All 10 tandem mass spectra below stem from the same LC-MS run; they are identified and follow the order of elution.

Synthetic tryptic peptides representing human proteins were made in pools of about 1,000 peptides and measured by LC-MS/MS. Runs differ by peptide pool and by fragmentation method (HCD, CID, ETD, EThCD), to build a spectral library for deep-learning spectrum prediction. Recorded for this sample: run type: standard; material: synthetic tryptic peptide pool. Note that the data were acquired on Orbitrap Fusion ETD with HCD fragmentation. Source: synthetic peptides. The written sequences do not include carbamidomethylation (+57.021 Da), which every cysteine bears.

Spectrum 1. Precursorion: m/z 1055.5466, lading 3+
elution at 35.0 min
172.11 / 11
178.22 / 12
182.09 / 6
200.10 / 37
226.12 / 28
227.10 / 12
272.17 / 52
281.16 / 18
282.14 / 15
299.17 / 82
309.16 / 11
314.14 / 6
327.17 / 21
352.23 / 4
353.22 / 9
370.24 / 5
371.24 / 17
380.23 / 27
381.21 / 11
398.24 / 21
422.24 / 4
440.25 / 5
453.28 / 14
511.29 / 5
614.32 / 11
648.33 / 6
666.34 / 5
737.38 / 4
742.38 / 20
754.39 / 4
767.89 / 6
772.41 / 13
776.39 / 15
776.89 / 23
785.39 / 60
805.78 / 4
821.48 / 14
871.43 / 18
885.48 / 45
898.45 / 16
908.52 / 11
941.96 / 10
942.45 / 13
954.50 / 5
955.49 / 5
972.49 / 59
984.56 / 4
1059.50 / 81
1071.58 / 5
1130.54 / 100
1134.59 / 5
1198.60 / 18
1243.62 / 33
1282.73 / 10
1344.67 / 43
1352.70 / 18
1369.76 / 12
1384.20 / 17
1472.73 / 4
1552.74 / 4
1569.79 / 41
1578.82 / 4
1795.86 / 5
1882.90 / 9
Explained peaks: {"y2": 272.17, "y3": 371.24, "y5": 614.32, "y6": 742.38, "y7": 871.43, "y9": 1059.50, "y10": 1130.54, "y11": 1243.62, "y12": 1344.67, "y13": 1472.73, "y14": 1569.79, "y14^2": 785.39, "y16": 1795.86, "y16^2": 898.45, "y17": 1882.90, "y17^2": 941.96, "y25^2": 1384.20, "b2": 200.10, "b3": 299.17, "b4": 398.24, "b12": 1282.73, "b13": 1369.76, "y14-NH3": 1552.74, "y14-H2O^2": 776.39, "y14-NH3^2": 776.89, "b2-H2O": 182.09, "b3-H2O": 281.16, "b3-NH3": 282.14, "b4-H2O": 380.23, "b4-NH3": 381.21, "b13-NH3": 1352.70, "b15-NH3": 1578.82, "a2": 172.11, "a4": 370.24, "PQ internal": 226.12, "PE internal": 227.10, "PQT-H2O internal": 309.16, "SPE internal": 314.14, "PQT internal": 327.17, "PQTL internal": 440.25, "PLNK internal": 453.28, "PQTLA internal": 511.29, "PEPQTL internal": 666.34, "y17^2 isotope": 942.45}
Best match: QAVVPLNKM[Oxidation]TAISPEPQTLASTEQNEVPR
ID confidence: confident, 99%
Modifications: oxidation on M9
Bonds covered: 16 of 28
Order taken from the database: Q1-A2, P5-I12, P14-E15, S21-T22, N25-E26, P28-R29

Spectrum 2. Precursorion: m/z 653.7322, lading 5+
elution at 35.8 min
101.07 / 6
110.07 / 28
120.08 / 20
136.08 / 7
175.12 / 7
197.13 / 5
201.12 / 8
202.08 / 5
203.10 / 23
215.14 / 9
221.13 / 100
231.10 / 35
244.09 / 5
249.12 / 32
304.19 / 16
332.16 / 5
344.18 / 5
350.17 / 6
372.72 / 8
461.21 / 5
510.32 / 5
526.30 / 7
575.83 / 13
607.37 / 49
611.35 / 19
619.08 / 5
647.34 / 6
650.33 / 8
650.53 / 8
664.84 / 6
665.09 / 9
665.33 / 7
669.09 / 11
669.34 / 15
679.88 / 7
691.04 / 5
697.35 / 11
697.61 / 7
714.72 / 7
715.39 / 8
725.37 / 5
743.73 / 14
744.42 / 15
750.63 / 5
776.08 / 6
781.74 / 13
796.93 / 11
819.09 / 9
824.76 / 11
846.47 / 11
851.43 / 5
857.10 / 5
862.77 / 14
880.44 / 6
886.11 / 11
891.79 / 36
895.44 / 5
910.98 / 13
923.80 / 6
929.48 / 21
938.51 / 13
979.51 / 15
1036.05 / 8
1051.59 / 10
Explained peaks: {"y1": 175.12, "y4": 510.32, "y5": 607.37, "y5^2": 304.19, "y6": 744.42, "y6^2": 372.72, "y8": 938.51, "y9": 1051.59, "y9^2": 526.30, "y10^2": 575.83, "y11^2": 611.35, "y12^2": 679.88, "y13^2": 715.39, "y14^2": 796.93, "y15^2": 846.47, "y16^2": 910.98, "y17^2": 979.51, "y18^2": 1036.05, "y18^3": 691.04, "y19^3": 714.72, "y20^3": 743.73, "y21^3": 781.74, "y22^3": 824.76, "y23^3": 862.77, "y24^3": 891.79, "y25^3": 929.48, "b2": 249.12, "b3": 350.17, "b3-H2O": 332.16, "b4-H2O": 461.21, "a2": 221.13, "p-NH3^5": 650.33, "LS internal": 201.12, "SN internal": 202.08, "TE-CO internal": 203.10, "TE internal": 231.10, "NE internal": 244.09, "TEL internal": 344.18, "immonium H": 110.07, "immonium F": 120.08, "immonium Y": 136.08, "p-NH3^5 isotope": 650.53}
Best match: TFTELSNENSALHEVYAHAVLGHHPHVVR
ID confidence: confident, 99%
Modifications: none
Bonds covered: 24 of 28
Order taken from the database: T1-F2, G22-H23, H26-V28

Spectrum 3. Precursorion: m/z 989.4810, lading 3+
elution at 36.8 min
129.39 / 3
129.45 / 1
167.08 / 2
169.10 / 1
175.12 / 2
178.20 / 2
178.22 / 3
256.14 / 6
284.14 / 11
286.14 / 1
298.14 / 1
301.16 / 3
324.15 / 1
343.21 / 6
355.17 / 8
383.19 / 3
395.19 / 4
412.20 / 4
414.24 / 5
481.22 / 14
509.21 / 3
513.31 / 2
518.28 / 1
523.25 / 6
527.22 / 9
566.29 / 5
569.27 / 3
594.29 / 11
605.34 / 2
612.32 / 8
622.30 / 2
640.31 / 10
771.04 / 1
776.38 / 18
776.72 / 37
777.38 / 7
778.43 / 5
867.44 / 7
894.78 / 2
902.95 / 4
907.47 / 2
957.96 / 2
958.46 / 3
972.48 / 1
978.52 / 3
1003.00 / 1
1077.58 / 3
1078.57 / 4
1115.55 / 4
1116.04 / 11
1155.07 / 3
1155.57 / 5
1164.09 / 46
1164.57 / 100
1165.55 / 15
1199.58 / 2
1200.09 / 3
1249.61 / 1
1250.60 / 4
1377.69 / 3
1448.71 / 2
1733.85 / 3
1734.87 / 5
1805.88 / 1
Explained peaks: {"y1": 175.12, "y3": 343.21, "y4": 414.24, "y5": 513.31, "y7": 778.43, "y8": 907.47, "y9": 978.52, "y10": 1077.58, "y12": 1249.61, "y14": 1377.69, "y15": 1448.71, "y18": 1733.85, "y18^2": 867.44, "y19^2": 902.95, "y23^2": 1115.55, "y24^2": 1164.09, "y25^2": 1199.58, "b3": 286.14, "b4": 383.19, "b5": 569.27, "b6": 640.31, "y20-H2O^2": 957.96, "y20-NH3^2": 958.46, "y24-NH3^2": 1155.57, "b6-H2O": 622.30, "a6": 612.32, "PEA internal": 298.14, "PPE internal": 324.15, "PWA internal": 355.17, "APPE internal": 395.19, "PPEAQ internal": 523.25, "PPEAQA internal": 594.29, "y10 isotope": 1078.57, "y23^2 isotope": 1116.04, "y24^2 isotope": 1164.57, "y25^2 isotope": 1200.09, "y18 isotope": 1734.87}
Best match: GDLPWAPPEAQAPSTAGAGDVAEHQVAPAR
ID confidence: confident, 99%
Modifications: none
Bonds covered: 18 of 29
Order taken from the database: G1-L3, P8-Q11, P13-T15, G17-A18, G19-D20, H24-Q25, P28-A29

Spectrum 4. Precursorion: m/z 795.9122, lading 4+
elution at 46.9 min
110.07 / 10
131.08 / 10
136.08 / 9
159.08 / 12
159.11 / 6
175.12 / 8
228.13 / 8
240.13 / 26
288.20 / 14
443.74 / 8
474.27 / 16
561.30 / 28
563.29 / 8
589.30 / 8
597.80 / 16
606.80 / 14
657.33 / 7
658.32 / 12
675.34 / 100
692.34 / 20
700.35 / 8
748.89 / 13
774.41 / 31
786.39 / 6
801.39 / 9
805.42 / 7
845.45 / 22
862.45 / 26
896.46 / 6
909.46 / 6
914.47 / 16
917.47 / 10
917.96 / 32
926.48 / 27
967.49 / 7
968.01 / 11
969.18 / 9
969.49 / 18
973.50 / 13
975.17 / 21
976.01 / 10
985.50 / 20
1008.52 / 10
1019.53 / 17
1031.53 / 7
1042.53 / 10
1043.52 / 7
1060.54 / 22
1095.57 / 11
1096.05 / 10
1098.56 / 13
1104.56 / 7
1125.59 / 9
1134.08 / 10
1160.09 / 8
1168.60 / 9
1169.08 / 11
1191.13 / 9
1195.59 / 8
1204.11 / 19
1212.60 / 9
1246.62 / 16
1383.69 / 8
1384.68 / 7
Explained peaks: {"y1": 175.12, "y2": 288.20, "y4": 474.27, "y5": 561.30, "y6": 675.34, "y7": 774.41, "y8": 845.45, "y9": 973.50, "y10": 1060.54, "y11": 1246.62, "y12": 1383.69, "y12^2": 692.34, "y13^2": 748.89, "y14^2": 805.42, "y15^2": 862.45, "y16^2": 926.48, "y17^2": 976.01, "y18^2": 1019.53, "y20^2": 1098.56, "y21^2": 1134.08, "y27^3": 975.17, "b2": 159.08, "b6": 563.29, "b7": 700.35, "b8": 801.39, "b9": 914.47, "b10": 985.50, "b11": 1042.53, "b16^2": 786.39, "b19^2": 968.01, "b21^2": 1104.56, "b22^2": 1168.60, "b23^2": 1204.11, "y6-H2O": 657.33, "y6-NH3": 658.32, "y10-NH3": 1043.52, "y16-H2O^2": 917.47, "y16-NH3^2": 917.96, "b3-H2O": 240.13, "b9-H2O": 896.46, "b10-H2O": 967.49, "b13-H2O": 1212.60, "b13-H2O^2": 606.80, "b21-H2O^2": 1095.57, "b21-NH3^2": 1096.05, "b22-NH3^2": 1160.09, "b23-NH3^2": 1195.59, "a2": 131.08, "VQ internal": 228.13, "immonium H": 110.07, "immonium Y": 136.08, "b22^2 isotope": 1169.08, "y12 isotope": 1384.68}
Best match: ASVYAAHTLAGTSVQNILHWSQAVNSGELR
ID confidence: confident, 99%
Modifications: none
Bonds covered: 25 of 29
Order taken from the database: A1-S2, Y4-A6, G27-E28

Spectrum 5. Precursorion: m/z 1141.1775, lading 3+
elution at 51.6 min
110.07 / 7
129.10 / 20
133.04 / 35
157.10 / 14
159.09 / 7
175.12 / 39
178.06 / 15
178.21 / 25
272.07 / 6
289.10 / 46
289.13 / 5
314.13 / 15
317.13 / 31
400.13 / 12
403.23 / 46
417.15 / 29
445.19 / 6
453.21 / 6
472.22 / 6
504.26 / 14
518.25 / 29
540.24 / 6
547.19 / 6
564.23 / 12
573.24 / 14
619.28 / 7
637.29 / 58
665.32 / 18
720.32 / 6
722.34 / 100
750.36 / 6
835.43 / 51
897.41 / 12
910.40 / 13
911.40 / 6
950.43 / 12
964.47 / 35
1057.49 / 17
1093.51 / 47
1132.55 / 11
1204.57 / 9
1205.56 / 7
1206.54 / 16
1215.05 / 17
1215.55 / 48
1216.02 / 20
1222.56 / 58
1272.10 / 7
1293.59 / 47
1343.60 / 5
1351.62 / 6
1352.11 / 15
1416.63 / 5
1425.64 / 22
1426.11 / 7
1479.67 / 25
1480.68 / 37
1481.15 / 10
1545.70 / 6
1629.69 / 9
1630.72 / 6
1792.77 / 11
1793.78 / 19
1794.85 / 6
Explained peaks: {"y1": 175.12, "y3": 403.23, "y4": 518.25, "y5": 665.32, "y6": 722.34, "y7": 835.43, "y8": 964.47, "y9": 1093.51, "y10": 1222.56, "y11": 1293.59, "y12": 1479.67, "y15": 1792.77, "y21^2": 1215.05, "y23^2": 1351.62, "b2": 157.10, "b3": 317.13, "b4": 445.19, "b5": 573.24, "b6": 720.32, "b14": 1629.69, "y21-NH3^2": 1206.54, "y24-NH3^2": 1416.63, "a2": 129.10, "a3": 289.13, "CQ internal": 289.10, "PSE internal": 314.13, "CQQ internal": 417.15, "HTVD internal": 453.21, "CQQF internal": 564.23, "PSHTVD internal": 637.29, "immonium H": 110.07, "immonium C(cam)": 133.04, "immonium W": 159.09, "y21^2 isotope": 1215.55, "y23^2 isotope": 1352.11, "y12 isotope": 1480.68, "b14 isotope": 1630.72, "y15 isotope": 1793.78}
Best match: GVCQQFCLPSHTVDPSEWAEEELGFDLDR
ID confidence: confident, 99%
Modifications: only the fixed ones
Bonds covered: 18 of 28
Order taken from the database: G1-V2, C7-L8, P9-D14, P15-E17, L27-D28

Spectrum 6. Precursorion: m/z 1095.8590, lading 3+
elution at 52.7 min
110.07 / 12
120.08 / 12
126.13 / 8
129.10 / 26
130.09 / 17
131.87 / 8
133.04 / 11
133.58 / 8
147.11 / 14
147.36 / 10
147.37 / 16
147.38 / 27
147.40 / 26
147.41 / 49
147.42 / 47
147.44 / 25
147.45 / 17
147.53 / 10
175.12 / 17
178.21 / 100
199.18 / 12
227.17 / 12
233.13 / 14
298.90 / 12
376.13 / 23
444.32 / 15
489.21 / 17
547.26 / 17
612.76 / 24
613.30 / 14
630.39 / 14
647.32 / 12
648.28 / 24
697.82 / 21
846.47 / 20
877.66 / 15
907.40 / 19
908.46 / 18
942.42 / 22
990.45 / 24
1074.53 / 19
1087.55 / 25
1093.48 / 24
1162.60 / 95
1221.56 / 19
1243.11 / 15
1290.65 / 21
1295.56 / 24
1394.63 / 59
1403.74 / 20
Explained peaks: {"y1": 147.11, "y4": 444.32, "y5": 630.39, "y7": 846.47, "y10": 1162.60, "y11": 1290.65, "y12": 1403.74, "b5": 547.26, "b8": 907.40, "b10": 1093.48, "b11^2": 612.76, "b12": 1295.56, "b12^2": 648.28, "b13": 1394.63, "b13^2": 697.82, "y1-H2O": 129.10, "y1-NH3": 130.09, "y9-H2O": 1087.55, "LL-CO internal": 199.18, "LL internal": 227.17, "CTN internal": 376.13, "CTNL internal": 489.21, "immonium F": 120.08, "immonium C(cam)": 133.04}
Best match: RFGADVTCGEMAVCTNLLQGQMSEWALLK
ID confidence: fairly confident, 90%
Modifications: only the fixed ones
Bonds covered: 13 of 28
Order taken from the database: R1-D5, V6-C8, G9-E10, C14-L17, G20-M22, S23-E24, A26-L28

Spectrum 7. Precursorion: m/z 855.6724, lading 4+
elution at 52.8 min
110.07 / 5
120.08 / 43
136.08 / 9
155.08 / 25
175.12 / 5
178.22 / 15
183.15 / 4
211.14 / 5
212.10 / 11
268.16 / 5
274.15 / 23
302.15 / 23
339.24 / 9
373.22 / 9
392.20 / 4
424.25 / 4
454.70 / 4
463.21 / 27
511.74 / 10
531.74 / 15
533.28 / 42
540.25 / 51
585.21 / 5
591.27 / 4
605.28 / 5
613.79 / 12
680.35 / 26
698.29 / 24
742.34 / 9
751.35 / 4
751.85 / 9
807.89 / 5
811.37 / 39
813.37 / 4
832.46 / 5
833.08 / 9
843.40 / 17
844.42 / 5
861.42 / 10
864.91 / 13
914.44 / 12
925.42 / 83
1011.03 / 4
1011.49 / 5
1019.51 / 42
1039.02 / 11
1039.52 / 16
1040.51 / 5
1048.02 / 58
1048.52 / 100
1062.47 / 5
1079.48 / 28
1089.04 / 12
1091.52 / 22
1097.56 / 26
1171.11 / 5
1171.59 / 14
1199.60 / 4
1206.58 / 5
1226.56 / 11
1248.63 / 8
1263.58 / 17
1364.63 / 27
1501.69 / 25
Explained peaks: {"y1": 175.12, "y4": 533.28, "y5": 680.35, "y6": 843.40, "y8": 1091.52, "y10": 1263.58, "y11": 1364.63, "y12": 1501.69, "y12^2": 751.35, "y13^2": 807.89, "y14^2": 864.91, "y15^2": 914.44, "y17^2": 1019.51, "y18^2": 1048.02, "y19^2": 1097.56, "y20^2": 1171.11, "y21^2": 1199.60, "b5": 585.21, "b6": 698.29, "b7": 811.37, "b8": 925.42, "b8^2": 463.21, "b9^2": 511.74, "b10": 1079.48, "b10^2": 540.25, "b11": 1226.56, "b11^2": 613.79, "y12-H2O^2": 742.34, "y18-H2O^2": 1039.02, "y18-NH3^2": 1039.52, "y19-NH3^2": 1089.04, "b8-CH4SO": 861.42, "b8-NH3^2": 454.70, "b10-NH3": 1062.47, "b10-NH3^2": 531.74, "b11-NH3^2": 605.28, "PG internal": 155.08, "PL-CO internal": 183.15, "PL internal": 211.14, "NP internal": 212.10, "GPL internal": 268.16, "PGF internal": 302.15, "PLVN internal": 424.25, "immonium H": 110.07, "immonium F": 120.08, "immonium Y": 136.08, "y6 isotope": 844.42, "y18^2 isotope": 1048.52}
Best match: M[Oxidation]GEHNLLNPGFVGPLVNIHTGDTFYFPNFR
ID confidence: confident, 99%
Modifications: oxidation on M1
Bonds covered: 20 of 29
Order taken from the database: M1-N5, P14-L15, G21-D22, T23-F24, P27-F29

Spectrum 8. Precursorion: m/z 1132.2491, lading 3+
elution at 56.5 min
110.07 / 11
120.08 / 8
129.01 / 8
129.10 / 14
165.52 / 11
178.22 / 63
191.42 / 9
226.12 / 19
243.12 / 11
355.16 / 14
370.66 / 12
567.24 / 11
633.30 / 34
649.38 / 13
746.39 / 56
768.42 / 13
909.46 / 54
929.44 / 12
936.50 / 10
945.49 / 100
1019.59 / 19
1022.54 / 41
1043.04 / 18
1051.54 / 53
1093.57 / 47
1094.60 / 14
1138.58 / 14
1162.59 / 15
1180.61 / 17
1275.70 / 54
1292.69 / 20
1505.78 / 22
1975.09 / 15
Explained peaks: {"y5": 649.38, "y8": 1019.59, "y10": 1292.69, "y13^2": 768.42, "y16^2": 945.49, "y18^2": 1051.54, "b6": 633.30, "b7": 746.39, "b8": 909.46, "b9": 1022.54, "b10": 1093.57, "b11": 1180.61, "b14": 1505.78, "y1-H2O": 129.10, "y16-H2O^2": 936.50, "b11-H2O": 1162.59, "b12-H2O": 1275.70, "b20-H2O^2": 1043.04, "PQ internal": 226.12, "PQE internal": 355.16, "PDPQE internal": 567.24, "immonium H": 110.07, "immonium F": 120.08, "b10 isotope": 1094.60}
Best match: [Gln->pyro-Glu]-QAEIAHLYIASLPDPQEATACLELKFNQIK
ID confidence: fairly confident, 90%
Modifications: cyclisation to pyroglutamate on the N-terminus
Bonds covered: 12 of 29
Order taken from the database: Q1-H6, P13-D14, P15-E17, A18-A20, C21-L22, E23-K25, F26-K30

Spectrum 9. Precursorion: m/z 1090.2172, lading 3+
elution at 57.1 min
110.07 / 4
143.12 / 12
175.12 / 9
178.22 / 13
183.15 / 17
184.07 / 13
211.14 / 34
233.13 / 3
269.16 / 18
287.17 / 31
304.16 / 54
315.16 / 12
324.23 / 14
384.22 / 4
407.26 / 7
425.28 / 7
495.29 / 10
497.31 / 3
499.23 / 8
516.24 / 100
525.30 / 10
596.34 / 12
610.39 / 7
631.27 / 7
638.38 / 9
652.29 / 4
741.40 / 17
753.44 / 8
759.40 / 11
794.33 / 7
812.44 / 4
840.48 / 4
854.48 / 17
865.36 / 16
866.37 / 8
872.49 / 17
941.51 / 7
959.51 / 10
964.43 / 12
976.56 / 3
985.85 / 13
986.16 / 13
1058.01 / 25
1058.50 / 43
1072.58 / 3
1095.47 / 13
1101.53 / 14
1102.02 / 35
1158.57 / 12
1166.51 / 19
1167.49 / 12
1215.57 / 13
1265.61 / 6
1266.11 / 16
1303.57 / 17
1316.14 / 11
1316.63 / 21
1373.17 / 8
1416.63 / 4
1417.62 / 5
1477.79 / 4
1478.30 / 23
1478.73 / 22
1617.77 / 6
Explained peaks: {"y1": 175.12, "y2": 304.16, "y4": 516.24, "y5": 631.27, "y6": 794.33, "y7": 865.36, "y8": 964.43, "y9": 1095.47, "y10": 1166.51, "y11": 1303.57, "y11^2": 652.29, "y12": 1416.63, "y18^2": 1058.01, "y19^2": 1101.53, "y22^2": 1265.61, "y23^2": 1316.14, "b4": 315.16, "b6": 525.30, "b7": 638.38, "b9": 840.48, "b3-H2O": 184.07, "a4": 287.17, "a6": 497.31, "a7": 610.39, "IP-CO internal": 183.15, "IP internal": 211.14, "IPL internal": 324.23, "PLLT internal": 425.28, "PQCL internal": 499.23, "immonium H": 110.07, "y7 isotope": 866.37, "y18^2 isotope": 1058.50, "y19^2 isotope": 1102.02, "y22^2 isotope": 1266.11, "y23^2 isotope": 1316.63, "y12 isotope": 1417.62}
Best match: GSGIPLLTTNLSPQCLSLLHAMVAYDPDER
ID confidence: confident, 99%
Modifications: only the fixed ones
Bonds covered: 18 of 29
Order taken from the database: G1-I4, P5-L6, N10-L11, P13-L18, P27-D28

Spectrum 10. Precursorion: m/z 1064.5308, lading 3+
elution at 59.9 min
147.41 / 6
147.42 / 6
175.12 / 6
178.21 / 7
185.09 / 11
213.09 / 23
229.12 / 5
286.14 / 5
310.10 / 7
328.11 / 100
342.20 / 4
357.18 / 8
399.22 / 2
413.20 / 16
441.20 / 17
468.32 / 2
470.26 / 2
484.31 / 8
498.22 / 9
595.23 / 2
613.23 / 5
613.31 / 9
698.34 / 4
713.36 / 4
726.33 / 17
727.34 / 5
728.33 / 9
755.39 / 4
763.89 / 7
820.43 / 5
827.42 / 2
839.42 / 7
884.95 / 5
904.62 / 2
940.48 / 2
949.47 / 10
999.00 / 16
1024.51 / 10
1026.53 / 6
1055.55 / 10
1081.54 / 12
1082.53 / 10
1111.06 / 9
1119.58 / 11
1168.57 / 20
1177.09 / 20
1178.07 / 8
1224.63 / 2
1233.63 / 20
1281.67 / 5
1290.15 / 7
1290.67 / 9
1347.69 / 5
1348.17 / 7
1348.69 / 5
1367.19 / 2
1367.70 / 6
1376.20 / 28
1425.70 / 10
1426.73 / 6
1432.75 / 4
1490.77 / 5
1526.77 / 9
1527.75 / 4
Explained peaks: {"y1": 175.12, "y4": 613.31, "y5": 728.33, "y8": 1024.51, "y9": 1081.54, "y10": 1168.57, "y11": 1281.67, "y13": 1425.70, "y13^2": 713.36, "y14": 1526.77, "y14^2": 763.89, "y15^2": 820.43, "y16^2": 884.95, "y17^2": 949.47, "y18^2": 999.00, "y19^2": 1055.55, "y20^2": 1119.58, "y21^2": 1177.09, "y22^2": 1233.63, "y24^2": 1347.69, "y25^2": 1376.20, "y26^2": 1432.75, "b2": 213.09, "b3": 328.11, "b4": 441.20, "b5": 498.22, "b6": 613.23, "b7": 726.33, "b8": 839.42, "b10": 1082.53, "b25^2": 1290.15, "y17-H2O^2": 940.48, "y20-NH3^2": 1111.06, "y22-H2O^2": 1224.63, "y25-H2O^2": 1367.19, "y25-NH3^2": 1367.70, "b3-H2O": 310.10, "b6-H2O": 595.23, "a2": 185.09, "a4": 413.20, "a7": 698.34, "DI internal": 229.12, "DIG internal": 286.14, "DLL internal": 342.20, "LDQ internal": 357.18, "IGDL internal": 399.22, "LLDQ internal": 470.26, "b7 isotope": 727.34, "b25^2 isotope": 1290.67, "y24^2 isotope": 1348.17, "y13 isotope": 1426.73, "y14 isotope": 1527.75}
Best match: DPDIGDLLDQLVEEITGSLSGPAKDFYQR
ID confidence: confident, 99%
Modifications: none
Bonds covered: 22 of 28
Order taken from the database: D1-P2, G17-S18, P22-K24, F26-Q28